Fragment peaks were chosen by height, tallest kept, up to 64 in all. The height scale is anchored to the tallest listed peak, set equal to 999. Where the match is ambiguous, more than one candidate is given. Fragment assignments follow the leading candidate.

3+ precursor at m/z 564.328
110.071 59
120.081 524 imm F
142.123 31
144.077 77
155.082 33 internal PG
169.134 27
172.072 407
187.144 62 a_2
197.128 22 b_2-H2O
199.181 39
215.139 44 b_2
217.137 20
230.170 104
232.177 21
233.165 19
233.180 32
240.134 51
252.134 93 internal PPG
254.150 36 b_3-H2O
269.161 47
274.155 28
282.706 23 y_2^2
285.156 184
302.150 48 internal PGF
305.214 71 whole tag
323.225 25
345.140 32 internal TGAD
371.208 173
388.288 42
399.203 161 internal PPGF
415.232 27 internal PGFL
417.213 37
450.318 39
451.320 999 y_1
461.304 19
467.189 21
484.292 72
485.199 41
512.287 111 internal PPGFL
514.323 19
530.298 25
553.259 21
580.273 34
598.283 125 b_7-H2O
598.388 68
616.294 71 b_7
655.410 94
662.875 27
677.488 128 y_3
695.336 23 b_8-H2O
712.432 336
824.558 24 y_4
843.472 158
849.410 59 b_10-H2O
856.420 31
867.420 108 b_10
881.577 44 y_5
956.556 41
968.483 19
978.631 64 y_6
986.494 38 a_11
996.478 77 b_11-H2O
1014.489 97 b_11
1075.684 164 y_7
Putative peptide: LTGADGTPPGFLLK(+304.21)
Est. probability: 99%
Modified residues: a TMTpro tag on K14; Theoretical neutral mass: 1689.9626 Da; Matched intensity: 57%; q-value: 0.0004; Source protein: Mitochondrial 2-oxoglutarate/malate carrier protein (Slc25a11, P97700); Residues: 109-122; Precursor neutral mass: 1689.962 Da; Order not fixed by the main ion series: L1-T2, G3-T7

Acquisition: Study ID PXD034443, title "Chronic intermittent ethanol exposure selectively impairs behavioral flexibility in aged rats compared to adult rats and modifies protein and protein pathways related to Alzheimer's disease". The biological source of the sample is Rattus norvegicus. Sample details: material: hippocampus; time: young adult (8 weeks old at start); tmt mix: ethanol gavage and water gavage rats; fraction: 5. The proteins underwent trypsin digestion. These spectra were measured on Q Exactive HF.